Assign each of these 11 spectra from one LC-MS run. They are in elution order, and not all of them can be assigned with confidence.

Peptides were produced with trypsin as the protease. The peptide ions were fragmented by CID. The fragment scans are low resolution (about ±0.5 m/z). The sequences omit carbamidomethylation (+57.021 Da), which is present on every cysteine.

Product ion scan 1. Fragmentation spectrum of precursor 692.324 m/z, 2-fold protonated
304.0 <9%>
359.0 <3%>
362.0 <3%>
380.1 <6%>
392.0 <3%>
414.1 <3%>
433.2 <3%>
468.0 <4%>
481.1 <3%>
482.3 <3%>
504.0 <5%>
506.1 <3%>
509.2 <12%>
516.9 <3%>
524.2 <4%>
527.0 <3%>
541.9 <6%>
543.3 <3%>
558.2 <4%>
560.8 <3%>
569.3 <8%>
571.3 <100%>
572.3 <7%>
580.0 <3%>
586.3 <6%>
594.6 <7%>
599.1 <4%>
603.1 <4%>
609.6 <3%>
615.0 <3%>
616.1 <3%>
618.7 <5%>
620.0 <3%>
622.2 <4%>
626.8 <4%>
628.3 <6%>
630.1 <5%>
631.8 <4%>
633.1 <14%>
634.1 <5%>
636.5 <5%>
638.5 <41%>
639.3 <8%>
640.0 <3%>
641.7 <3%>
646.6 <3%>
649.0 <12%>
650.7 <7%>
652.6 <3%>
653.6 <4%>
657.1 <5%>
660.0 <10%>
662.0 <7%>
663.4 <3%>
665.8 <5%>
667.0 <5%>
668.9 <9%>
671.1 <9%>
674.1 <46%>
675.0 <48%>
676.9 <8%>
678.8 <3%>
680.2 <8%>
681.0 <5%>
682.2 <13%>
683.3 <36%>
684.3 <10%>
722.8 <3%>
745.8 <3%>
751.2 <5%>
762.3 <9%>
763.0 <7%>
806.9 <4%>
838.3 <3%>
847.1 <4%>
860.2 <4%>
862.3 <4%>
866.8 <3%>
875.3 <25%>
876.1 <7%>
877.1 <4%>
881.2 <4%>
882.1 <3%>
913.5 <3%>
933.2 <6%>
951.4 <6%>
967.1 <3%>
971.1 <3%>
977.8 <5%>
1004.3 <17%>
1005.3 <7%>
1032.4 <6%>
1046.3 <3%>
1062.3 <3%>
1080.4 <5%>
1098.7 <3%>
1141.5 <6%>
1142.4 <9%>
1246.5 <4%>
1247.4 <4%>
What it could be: {"IQ(+0.98)HELEEAEER": "toss-up, 50%", "LQ(+0.98)HELEEAEER": "toss-up, 50%"}
Mass alone cannot separate the I and L versions.
Observed mass: 1382.633 Da
Labelled peaks under the best match:
304.0 y2
433.2 y3
633.1 y5
762.3 y6
875.3 y7
1004.3 y8
1141.5 y9
571.3 y9²⁺
380.1 b3
509.2 b4
622.2 b5
751.2 b6
951.4 b8
1080.4 b9
362.0 b3-H2O
862.3 b7-H2O
1062.3 b9-H2O
481.1 a4
683.3 prec-H2O²⁺
634.1 y5+i
1005.3 y8+i

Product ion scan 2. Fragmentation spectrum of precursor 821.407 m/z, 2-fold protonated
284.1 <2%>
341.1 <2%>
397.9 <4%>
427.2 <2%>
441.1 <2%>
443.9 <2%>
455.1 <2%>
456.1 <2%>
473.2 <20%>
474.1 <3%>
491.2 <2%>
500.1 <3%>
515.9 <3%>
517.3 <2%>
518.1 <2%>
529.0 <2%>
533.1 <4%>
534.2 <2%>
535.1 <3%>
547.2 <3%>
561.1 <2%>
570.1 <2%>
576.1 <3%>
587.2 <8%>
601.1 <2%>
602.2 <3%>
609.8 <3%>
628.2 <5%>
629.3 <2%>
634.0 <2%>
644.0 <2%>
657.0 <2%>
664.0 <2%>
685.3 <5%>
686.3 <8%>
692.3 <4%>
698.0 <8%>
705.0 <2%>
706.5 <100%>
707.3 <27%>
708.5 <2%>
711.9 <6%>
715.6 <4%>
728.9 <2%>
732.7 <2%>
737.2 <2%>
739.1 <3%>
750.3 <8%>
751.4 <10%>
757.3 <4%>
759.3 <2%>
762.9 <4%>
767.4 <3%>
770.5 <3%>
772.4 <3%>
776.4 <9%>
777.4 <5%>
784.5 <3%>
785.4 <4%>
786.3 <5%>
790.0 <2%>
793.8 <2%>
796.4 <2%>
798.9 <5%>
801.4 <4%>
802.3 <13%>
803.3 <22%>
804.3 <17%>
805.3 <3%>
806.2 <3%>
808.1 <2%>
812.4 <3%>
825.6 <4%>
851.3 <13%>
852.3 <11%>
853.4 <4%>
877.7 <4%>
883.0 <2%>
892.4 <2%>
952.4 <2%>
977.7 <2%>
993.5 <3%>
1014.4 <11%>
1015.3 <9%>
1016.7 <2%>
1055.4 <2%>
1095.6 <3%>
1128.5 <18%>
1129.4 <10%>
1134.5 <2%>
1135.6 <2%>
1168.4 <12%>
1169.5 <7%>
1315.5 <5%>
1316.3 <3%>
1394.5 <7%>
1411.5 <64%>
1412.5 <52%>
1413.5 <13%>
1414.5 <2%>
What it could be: {"TKPWN(+0.98)YTYNPQTK": "likely, 70%", "TKPWNYTYNPQTK selected as M+1": "long shot, 15%"}
The extra dalton could be deamidation or an isotope peak.
Observed mass: 1640.799 Da
Labelled peaks under the best match:
473.2 y4
587.2 y5
750.3 y6
851.3 y7
1014.4 y8
1129.4 y9
1315.5 y10
1412.5 y11
706.5 y11²⁺
628.2 b5
892.4 b7
1055.4 b8
455.1 y4-H2O
570.1 y5-NH3
698.0 b11²⁺ or y11-H2O²⁺
474.1 y4+i
629.3 b5+i
1015.3 y8+i
1316.3 y10+i
1413.5 y11+i

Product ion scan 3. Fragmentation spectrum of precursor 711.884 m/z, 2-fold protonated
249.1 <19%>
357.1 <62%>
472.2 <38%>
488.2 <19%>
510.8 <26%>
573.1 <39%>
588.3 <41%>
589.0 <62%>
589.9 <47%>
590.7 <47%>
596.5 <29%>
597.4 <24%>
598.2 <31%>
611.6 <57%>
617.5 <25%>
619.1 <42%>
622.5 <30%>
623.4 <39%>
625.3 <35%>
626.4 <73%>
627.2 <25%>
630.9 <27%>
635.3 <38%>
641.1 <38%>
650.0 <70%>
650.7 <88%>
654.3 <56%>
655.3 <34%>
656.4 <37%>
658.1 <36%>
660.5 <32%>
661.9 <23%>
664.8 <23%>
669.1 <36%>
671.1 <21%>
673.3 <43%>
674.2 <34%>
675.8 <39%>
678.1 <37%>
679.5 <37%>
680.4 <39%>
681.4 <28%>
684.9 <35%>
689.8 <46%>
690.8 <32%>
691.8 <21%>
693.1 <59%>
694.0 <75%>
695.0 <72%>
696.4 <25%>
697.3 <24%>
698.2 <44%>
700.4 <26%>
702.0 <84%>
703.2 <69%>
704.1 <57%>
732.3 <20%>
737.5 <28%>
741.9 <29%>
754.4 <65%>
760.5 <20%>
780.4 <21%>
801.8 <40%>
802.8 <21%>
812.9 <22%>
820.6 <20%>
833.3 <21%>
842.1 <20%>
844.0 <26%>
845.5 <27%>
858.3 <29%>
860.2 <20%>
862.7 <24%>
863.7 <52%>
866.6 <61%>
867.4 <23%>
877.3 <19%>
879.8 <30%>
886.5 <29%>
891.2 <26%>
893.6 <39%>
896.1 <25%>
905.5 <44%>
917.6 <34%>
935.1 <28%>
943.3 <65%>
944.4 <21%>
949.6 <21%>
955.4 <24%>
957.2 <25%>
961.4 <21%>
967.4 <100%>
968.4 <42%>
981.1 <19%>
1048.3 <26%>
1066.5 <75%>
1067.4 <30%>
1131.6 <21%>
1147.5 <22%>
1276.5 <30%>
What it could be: {"DLQVNVEHLVQ(+0.98)K": "near certain, 98%"}
Observed mass: 1421.753 Da
Labelled peaks:
488.2 y4
625.3 y5
754.4 y6
967.4 y8
1066.5 y9
654.3 y11²⁺
357.1 b3
1048.3 b9
1147.5 b10
1276.5 b11
780.4 b7-H2O
968.4 y8+i
1067.4 y9+i

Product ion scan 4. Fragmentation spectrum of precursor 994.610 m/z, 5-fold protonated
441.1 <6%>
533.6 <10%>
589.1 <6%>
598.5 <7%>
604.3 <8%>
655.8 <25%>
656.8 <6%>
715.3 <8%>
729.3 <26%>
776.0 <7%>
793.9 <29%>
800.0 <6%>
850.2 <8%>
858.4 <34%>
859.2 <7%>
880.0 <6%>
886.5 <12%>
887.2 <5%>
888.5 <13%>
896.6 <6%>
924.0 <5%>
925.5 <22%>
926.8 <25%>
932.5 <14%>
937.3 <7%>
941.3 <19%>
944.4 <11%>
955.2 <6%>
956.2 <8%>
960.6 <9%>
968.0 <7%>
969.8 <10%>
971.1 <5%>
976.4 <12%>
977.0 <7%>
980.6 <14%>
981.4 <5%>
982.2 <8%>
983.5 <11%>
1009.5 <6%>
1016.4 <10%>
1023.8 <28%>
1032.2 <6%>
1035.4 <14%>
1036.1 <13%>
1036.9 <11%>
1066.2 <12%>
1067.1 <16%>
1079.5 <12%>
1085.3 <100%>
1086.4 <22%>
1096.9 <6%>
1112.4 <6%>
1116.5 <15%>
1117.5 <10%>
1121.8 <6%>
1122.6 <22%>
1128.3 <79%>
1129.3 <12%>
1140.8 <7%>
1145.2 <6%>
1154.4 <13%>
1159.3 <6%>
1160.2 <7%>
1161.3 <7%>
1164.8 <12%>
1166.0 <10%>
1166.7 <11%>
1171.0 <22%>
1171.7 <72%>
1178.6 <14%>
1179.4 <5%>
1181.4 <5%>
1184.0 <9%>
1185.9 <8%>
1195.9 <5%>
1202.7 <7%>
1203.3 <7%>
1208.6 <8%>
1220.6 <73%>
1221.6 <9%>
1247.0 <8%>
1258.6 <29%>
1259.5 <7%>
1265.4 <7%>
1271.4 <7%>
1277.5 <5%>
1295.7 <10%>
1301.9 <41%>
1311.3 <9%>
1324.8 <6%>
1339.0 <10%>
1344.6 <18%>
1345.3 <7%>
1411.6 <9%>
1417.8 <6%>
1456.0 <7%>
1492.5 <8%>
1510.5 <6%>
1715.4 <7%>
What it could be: {"KQVHEEWEEDFEEGQEYYEREEGYDEGEEEWEEIYHER selected as M+1": "likely, 75%", "KQVHEEWEEDFEEGQEYYER(+0.98)EEGYDEGEEEWEEIYHER": "long shot, 10%"}
Observed mass: 4968.014 Da (M+1 peak)
Labelled peaks under the best match:
441.1 y3
604.3 y4
925.5 y14²⁺
1035.4 y16²⁺
1164.8 y18²⁺
1023.8 y23³⁺
1085.3 y25³⁺
1128.3 y26³⁺
1220.6 y28³⁺
1258.6 y29³⁺
1301.9 y30³⁺
937.3 b7
598.5 b9²⁺
655.8 b10²⁺
729.3 b11²⁺
793.9 b12²⁺
858.4 b13²⁺
1096.9 b17²⁺
1184.0 b28³⁺
1066.2 y24³⁺ or b8
1178.6 b18²⁺ or b9-NH3

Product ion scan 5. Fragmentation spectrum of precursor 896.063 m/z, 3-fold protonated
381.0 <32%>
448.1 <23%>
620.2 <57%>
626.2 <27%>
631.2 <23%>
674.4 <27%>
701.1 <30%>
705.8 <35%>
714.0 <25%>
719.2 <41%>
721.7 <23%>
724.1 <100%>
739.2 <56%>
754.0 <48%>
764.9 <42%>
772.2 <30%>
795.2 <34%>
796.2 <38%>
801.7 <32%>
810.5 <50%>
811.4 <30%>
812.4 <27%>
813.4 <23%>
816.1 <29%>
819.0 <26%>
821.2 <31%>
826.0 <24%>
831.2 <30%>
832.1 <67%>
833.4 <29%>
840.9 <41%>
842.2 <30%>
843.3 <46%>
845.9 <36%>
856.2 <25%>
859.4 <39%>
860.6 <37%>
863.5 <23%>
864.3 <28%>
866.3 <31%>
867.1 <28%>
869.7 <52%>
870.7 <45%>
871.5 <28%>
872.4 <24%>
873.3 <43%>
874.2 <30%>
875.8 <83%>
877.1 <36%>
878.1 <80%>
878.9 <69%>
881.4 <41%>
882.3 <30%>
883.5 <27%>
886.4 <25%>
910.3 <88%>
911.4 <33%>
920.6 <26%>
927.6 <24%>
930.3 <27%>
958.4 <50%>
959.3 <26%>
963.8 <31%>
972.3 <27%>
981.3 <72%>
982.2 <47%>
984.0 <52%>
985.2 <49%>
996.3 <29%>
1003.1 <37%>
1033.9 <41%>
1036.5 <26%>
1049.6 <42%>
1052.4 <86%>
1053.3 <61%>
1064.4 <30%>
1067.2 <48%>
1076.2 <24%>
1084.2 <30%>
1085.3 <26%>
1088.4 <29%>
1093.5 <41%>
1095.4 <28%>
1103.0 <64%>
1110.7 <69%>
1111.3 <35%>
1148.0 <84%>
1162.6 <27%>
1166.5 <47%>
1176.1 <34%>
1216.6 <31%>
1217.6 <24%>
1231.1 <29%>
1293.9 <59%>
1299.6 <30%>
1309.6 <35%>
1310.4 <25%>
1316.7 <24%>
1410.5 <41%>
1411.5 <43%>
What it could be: {"IMFINNCSLTDDSEYYVTAGDEK selected as M+1": "toss-up, 60%"}
Observed mass: 2685.167 Da (M+1 peak)
Labelled peaks:
448.1 y4
620.2 y6
719.2 y7
631.2 y11²⁺
1093.5 b9
1309.6 b11
821.2 b14²⁺
984.0 b16²⁺
1084.2 b18²⁺
864.3 y8-H2O
1033.9 y18²⁺ or b17²⁺
1310.4 b11+i

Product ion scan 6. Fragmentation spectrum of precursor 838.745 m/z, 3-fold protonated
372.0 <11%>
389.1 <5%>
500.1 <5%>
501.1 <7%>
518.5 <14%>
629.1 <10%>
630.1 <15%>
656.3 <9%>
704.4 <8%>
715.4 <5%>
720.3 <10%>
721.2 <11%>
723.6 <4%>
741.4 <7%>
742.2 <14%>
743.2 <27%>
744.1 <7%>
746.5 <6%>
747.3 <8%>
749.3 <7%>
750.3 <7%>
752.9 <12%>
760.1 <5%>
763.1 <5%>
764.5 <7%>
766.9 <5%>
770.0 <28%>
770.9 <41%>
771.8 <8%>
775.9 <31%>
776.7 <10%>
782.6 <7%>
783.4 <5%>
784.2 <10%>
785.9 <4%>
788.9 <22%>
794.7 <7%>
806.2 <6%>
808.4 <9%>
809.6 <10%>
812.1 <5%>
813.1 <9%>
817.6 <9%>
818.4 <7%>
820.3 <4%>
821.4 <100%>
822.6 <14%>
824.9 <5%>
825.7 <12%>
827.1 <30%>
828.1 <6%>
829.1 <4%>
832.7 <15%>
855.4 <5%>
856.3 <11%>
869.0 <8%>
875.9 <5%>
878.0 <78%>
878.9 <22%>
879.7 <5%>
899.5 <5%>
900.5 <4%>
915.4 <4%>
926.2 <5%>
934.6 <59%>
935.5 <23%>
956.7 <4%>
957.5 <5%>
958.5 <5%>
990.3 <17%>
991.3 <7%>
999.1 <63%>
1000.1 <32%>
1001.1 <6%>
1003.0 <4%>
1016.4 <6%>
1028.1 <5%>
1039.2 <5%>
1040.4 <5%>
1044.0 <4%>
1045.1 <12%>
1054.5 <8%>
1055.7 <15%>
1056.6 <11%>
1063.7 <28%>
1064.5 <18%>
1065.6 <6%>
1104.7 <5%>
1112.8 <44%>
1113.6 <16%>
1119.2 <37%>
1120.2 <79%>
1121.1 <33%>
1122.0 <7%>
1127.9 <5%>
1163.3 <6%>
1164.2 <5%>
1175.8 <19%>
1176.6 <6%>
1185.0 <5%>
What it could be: {"GYPAHTEEDKQIQTEAAQLLTGL selected as M+1": "toss-up, 60%", "GYPAHTEEDKQIQ(+0.98)TEAAQLLTGL": "long shot, 10%", "GYPAHTEEDKQ(+0.98)IQTEAAQLLTGL": "long shot, 5%"}
Observed mass: 2513.213 Da (M+1 peak)
Labelled peaks under the best match:
715.4 y7
915.4 y9
389.1 b4
629.1 b11²⁺
1112.8 b20²⁺
742.2 b20³⁺
775.9 b21³⁺
832.7 prec-H2O³⁺

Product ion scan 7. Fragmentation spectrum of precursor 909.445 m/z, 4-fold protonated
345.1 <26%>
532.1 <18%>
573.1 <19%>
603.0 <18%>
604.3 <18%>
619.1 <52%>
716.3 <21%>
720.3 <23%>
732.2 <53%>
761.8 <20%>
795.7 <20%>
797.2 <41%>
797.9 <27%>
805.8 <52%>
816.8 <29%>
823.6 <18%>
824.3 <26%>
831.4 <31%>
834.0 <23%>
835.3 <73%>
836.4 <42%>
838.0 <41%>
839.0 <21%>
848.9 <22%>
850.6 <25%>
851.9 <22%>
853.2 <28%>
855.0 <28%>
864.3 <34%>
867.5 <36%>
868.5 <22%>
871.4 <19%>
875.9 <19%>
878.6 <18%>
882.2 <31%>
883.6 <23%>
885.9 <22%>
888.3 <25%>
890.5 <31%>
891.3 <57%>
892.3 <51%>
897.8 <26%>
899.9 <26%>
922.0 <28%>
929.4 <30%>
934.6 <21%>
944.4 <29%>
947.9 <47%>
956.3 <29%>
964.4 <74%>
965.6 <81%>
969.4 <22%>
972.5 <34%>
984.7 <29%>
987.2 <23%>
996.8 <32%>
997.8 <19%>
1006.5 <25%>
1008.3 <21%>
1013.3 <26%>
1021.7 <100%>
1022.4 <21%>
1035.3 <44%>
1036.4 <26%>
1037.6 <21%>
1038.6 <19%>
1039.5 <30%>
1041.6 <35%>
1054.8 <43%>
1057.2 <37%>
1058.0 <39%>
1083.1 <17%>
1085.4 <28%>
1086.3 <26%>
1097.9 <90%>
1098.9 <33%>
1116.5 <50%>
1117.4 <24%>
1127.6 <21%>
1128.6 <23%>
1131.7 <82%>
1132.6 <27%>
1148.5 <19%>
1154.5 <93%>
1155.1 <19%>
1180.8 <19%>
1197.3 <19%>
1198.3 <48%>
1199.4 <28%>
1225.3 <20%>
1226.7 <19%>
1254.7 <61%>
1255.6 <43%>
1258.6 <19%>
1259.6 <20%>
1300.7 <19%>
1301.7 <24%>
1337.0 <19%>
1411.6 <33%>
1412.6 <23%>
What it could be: {"KIEFEQFLPMMQAISNN(+0.98)KDQGGYEDFVEGLR": "long shot, 25%", "KIEFEQFLPMMQAISNNKDQ(+0.98)GGYEDFVEGLR": "long shot, 25%", "KIEFEQFLPMMQAISNNKDQGGYEDFVEGLR selected as M+1": "long shot, 20%", "KIEFEQFLPMMQAISN(+0.98)NKDQGGYEDFVEGLR": "long shot, 15%"}
Observed mass: 3633.751 Da
Labelled peaks under the best match:
345.1 y3
573.1 y5
720.3 y6
835.3 y7
964.4 y8
1127.6 y9
864.3 y15²⁺
1057.2 y19²⁺
1300.7 y23²⁺
867.5 y23³⁺
996.8 y26³⁺
1035.3 b8
761.8 b12²⁺
1254.7 b22²⁺
891.3 b23³⁺
972.5 b25³⁺
1116.5 b29³⁺
1154.5 b30³⁺
1021.7 y18²⁺ or b26³⁺
836.4 y7+i
1036.4 b8+i

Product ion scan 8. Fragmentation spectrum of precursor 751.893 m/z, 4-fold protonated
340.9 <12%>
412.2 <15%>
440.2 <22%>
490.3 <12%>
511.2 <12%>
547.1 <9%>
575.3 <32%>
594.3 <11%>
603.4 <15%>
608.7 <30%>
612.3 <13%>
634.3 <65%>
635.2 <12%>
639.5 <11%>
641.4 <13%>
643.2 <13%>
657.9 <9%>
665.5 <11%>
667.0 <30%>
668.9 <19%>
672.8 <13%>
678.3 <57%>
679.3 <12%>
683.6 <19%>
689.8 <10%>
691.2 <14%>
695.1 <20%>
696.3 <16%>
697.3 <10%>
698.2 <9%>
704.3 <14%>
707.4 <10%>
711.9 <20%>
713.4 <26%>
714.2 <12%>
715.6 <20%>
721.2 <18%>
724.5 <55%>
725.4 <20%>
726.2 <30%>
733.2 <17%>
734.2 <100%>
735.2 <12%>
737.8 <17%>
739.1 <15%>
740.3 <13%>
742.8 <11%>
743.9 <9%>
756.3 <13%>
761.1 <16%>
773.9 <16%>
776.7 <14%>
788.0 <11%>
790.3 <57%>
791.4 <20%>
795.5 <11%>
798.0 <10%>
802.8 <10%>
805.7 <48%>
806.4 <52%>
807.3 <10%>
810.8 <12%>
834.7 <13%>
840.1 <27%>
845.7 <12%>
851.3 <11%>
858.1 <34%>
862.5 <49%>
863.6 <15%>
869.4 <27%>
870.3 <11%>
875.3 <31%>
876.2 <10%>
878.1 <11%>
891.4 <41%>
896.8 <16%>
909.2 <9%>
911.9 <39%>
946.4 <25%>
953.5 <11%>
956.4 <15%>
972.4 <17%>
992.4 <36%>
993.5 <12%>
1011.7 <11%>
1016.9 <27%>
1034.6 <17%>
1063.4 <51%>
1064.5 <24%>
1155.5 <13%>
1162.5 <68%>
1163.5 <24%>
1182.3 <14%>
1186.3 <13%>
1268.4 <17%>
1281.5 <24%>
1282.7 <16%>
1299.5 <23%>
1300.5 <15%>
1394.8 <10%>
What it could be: {"FDLGPLLSEPLVLYNQNLSNRPSFN(+0.98)R": "long shot, 30%", "FDLGPLLSEPLVLYNQNLSN(+0.98)RPSFNR": "long shot, 25%", "FDLGPLLSEPLVLYNQN(+0.98)LSNRPSFNR": "long shot, 15%", "FDLGPLLSEPLVLYN(+0.98)QNLSNRPSFNR": "long shot, 15%"}
The peaks do not settle the modification site.
Observed mass: 3003.543 Da
Labelled peaks under the best match:
891.4 y7
724.5 y12²⁺
805.7 y13²⁺
862.5 y14²⁺
575.3 y14³⁺
911.9 y15²⁺
1016.9 y17²⁺
678.3 y17³⁺
858.1 y22³⁺
643.2 b6
756.3 b7
972.4 b9
1394.8 b13

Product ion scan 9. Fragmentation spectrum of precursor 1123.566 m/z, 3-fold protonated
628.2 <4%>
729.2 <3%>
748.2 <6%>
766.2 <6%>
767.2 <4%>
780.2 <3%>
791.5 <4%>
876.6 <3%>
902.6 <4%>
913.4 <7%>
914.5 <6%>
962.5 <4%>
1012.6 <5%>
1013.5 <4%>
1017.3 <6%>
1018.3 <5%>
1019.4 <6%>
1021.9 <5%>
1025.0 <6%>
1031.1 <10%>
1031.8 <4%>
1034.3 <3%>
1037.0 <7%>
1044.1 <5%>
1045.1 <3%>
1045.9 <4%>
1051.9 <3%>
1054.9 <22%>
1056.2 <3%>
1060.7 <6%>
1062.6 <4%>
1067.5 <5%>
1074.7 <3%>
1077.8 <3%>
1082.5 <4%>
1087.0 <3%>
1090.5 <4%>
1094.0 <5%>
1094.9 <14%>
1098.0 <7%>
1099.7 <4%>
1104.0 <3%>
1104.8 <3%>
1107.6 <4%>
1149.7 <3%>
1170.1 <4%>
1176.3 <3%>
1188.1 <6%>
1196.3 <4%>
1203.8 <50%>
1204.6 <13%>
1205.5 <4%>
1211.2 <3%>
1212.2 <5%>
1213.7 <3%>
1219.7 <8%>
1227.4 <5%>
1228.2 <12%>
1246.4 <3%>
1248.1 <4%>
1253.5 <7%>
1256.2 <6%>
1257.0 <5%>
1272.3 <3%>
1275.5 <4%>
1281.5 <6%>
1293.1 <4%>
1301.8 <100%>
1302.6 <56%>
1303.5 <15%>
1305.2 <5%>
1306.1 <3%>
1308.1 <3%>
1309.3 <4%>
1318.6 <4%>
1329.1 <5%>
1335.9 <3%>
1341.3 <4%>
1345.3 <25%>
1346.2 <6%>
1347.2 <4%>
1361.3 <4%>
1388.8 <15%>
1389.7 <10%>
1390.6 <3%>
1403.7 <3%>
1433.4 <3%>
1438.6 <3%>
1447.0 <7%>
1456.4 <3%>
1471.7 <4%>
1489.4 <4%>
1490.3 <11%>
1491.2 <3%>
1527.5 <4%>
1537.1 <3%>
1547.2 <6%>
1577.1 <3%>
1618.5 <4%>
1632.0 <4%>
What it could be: {"YILSDSSPVPEFPLAYLTSENRDVWAELR selected as M+1": "very likely, 85%"}
Observed mass: 3367.676 Da (M+1 peak)
Labelled peaks:
1203.8 y20²⁺
1301.8 y22²⁺
1345.3 y23²⁺
1388.8 y24²⁺
962.5 b9

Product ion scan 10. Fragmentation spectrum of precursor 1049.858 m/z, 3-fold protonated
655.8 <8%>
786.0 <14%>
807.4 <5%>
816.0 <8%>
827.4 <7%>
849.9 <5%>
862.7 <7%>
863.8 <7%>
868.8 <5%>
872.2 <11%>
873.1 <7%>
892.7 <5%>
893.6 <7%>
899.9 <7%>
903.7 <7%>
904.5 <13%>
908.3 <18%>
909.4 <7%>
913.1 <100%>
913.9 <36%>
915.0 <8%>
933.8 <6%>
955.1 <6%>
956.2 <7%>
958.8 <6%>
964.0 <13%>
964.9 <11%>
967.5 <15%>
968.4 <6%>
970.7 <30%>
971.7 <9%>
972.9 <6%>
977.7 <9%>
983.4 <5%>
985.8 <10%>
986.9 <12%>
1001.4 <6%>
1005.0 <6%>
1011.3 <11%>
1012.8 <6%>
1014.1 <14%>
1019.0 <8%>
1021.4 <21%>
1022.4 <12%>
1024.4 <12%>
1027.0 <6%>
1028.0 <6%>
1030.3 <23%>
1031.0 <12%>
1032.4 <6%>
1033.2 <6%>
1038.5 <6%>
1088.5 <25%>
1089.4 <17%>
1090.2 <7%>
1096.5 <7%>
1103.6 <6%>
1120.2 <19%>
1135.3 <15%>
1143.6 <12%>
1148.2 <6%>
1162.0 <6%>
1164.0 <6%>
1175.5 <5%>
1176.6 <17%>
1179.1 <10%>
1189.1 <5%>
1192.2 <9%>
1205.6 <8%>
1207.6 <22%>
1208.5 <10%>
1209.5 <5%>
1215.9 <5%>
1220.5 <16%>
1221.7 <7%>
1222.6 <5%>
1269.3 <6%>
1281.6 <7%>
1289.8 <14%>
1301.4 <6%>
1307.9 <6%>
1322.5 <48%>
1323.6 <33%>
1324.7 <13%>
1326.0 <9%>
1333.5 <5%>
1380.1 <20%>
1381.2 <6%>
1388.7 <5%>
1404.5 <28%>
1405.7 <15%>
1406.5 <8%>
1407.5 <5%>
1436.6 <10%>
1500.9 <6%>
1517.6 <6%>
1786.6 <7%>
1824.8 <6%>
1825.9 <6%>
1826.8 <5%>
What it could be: {"DRSSMENLWGLQPRPSASLLQPTASYSR": "toss-up, 40%", "AKESGMALPQGHLTFRDVAIEFSQAEWK selected as M+1": "long shot, 10%"}
Observed mass: 3146.552 Da
Labelled peaks under the best match:
986.9 y18²⁺
1176.6 b10
1289.8 b11
1120.2 b20²⁺
977.7 y18-H2O²⁺

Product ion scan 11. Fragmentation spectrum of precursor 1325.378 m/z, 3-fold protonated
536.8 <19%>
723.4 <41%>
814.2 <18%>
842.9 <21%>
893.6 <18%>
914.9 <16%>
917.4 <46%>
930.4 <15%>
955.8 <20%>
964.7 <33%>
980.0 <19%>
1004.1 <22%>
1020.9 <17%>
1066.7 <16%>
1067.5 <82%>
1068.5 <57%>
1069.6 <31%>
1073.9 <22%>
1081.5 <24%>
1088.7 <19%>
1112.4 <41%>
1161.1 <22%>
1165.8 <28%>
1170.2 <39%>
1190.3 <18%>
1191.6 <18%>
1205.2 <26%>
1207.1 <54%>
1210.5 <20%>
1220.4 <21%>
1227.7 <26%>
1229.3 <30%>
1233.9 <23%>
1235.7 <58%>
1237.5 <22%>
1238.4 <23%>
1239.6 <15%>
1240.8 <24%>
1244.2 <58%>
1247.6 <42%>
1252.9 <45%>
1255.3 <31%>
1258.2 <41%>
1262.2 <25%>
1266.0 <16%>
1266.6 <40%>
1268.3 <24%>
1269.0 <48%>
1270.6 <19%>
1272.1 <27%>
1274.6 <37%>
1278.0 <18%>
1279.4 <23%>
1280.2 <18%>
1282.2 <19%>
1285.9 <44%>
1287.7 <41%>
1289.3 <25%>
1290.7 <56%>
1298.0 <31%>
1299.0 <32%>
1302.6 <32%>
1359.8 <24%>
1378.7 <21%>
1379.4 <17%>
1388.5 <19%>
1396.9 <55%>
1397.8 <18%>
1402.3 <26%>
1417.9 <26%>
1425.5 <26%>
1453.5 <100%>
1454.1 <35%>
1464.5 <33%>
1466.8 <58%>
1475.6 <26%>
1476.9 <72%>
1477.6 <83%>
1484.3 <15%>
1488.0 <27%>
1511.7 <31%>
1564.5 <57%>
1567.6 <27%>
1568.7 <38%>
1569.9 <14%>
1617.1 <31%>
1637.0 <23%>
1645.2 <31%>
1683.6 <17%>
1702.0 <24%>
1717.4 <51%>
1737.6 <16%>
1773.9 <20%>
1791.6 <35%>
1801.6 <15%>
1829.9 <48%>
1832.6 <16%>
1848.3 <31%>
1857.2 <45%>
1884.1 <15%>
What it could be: {"FYTDPVEAVKDIPNGATLLVGGFGLCGIPENLIGALLK selected as M+2": "toss-up, 45%", "FYTDPVEAVKDIPN(+0.98)GATLLVGGFGLCGIPENLIGALLK selected as M+1": "long shot, 35%", "FYTDPVEAVKDIPNGATLLVGGFGLCGIPEN(+0.98)LIGALLK selected as M+1": "long shot, 5%"}
The extra dalton could be deamidation or an isotope peak.
Observed mass: 3973.112 Da (M+2 peak)
Labelled peaks under the best match:
1067.5 y10
1567.6 y15
914.9 y18²⁺
964.7 y19²⁺
1020.9 y20²⁺
1298.0 y26²⁺
1378.7 b12
1475.6 b13
1396.9 b27²⁺
1453.5 b28²⁺
1857.2 b36²⁺
1237.5 y12 or a11
1068.5 y10+i